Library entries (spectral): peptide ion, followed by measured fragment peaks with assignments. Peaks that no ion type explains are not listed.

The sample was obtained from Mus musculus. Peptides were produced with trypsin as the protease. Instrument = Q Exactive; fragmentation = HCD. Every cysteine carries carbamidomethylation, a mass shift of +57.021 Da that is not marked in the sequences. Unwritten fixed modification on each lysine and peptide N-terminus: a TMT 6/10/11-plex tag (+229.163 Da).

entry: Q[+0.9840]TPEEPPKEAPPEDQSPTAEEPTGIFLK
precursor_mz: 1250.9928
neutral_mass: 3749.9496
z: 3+
mz: [199.108, 227.102, 230.170, 324.154, 331.218, 342.129, 359.213, 376.276, 432.266, 439.184, 460.261, 489.360, 636.427, 681.416, 683.886, 686.355, 748.404, 748.907, 752.451, 783.923, 806.530, 815.398, 1003.002, 1004.633, 1262.712]
relInt: [88, 67, 999, 54, 114, 96, 535, 678, 93, 106, 614, 119, 385, 109, 98, 216, 266, 364, 71, 280, 59, 526, 59, 374, 91]
annotation: ["TP internal", "PE internal", "cleaved tag", "EPP internal", "a1", "PED internal", "b1", "y1", "a2", "PPED internal", "b2", "y2", "y3", "EPPK internal", "b8^2", "b4", "b9^2", "b9^2+i", "PPKEA internal", "b10^2", "y5", "b5", "b14^2", "y7", "y9"]
Assignment confidence: almost certain, 99%

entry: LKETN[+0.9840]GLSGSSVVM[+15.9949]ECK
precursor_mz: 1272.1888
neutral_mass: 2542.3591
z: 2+
mz: [230.170, 315.259, 343.254, 376.276, 536.307, 647.341, 665.350, 672.516, 700.513, 703.384, 748.387, 758.419, 801.564, 812.384, 829.556, 847.454, 902.610, 911.450, 912.590, 930.601, 946.519, 1027.617, 1033.558, 1045.631, 1102.650, 1177.606, 1240.190, 1264.647, 1434.746, 1498.735, 1499.745, 1731.990]
relInt: [918, 58, 79, 222, 315, 64, 125, 57, 195, 57, 251, 17, 58, 40, 192, 147, 71, 16, 29, 92, 40, 16, 41, 999, 33, 36, 316, 50, 387, 40, 41, 28]
annotation: ["cleaved tag", "a1", "b1", "y1", "y2", "y3-H2O", "y3", "a2", "b2", "KETN[+0.9840] internal", "y4-CH4SO", "b11-H2O^2", "a3", "y4", "b3", "y5-CH4SO", "a4", "y5", "b4-H2O", "b4", "y6-CH4SO", "b5-H2O", "y7-CH4SO", "b5", "b6", "y9-CH4SO", "precursor-CH4SO^2", "y10-CH4SO", "y12-CH4SO", "y12", "y12+i", "b13"]
Assignment confidence: almost certain, 99%